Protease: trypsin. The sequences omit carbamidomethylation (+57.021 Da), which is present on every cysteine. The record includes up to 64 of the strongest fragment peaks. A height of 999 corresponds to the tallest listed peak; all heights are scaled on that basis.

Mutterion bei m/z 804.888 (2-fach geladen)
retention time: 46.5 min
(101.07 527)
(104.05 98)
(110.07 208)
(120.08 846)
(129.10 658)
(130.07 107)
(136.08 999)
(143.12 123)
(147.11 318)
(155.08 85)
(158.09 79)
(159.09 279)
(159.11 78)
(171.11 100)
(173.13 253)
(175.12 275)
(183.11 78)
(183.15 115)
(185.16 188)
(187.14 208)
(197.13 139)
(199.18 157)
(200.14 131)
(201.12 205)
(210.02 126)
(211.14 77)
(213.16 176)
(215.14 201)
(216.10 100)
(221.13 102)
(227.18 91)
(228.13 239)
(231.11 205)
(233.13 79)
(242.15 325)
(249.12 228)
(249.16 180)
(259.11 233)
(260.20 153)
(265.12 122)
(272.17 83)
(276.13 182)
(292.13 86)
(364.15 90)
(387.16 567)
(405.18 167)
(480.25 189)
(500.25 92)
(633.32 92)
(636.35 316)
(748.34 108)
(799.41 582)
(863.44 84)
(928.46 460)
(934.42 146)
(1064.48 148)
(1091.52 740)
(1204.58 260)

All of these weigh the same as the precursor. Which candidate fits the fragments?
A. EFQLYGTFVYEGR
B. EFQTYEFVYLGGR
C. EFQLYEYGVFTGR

Choice C (EFQLYEYGVFTGR). In terms of matched b and y ions, the counts are 5 for A, 3 for B and 8 for C.

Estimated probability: 0.99
Assigned peaks: 101.07 -> immonium Q, 120.08 -> immonium F, 136.08 -> immonium Y, 158.09 -> y1-NH3, 175.12 -> y1, 242.15 -> QL internal, 249.12 -> a2, 259.11 -> b2-H2O, 276.13 -> FQ internal, 387.16 -> b3-H2O, 405.18 -> b3, 480.25 -> y4, 500.25 -> b4-H2O, 636.35 -> y6, 799.41 -> y7, 928.46 -> y8, 1091.52 -> y9, 1204.58 -> y10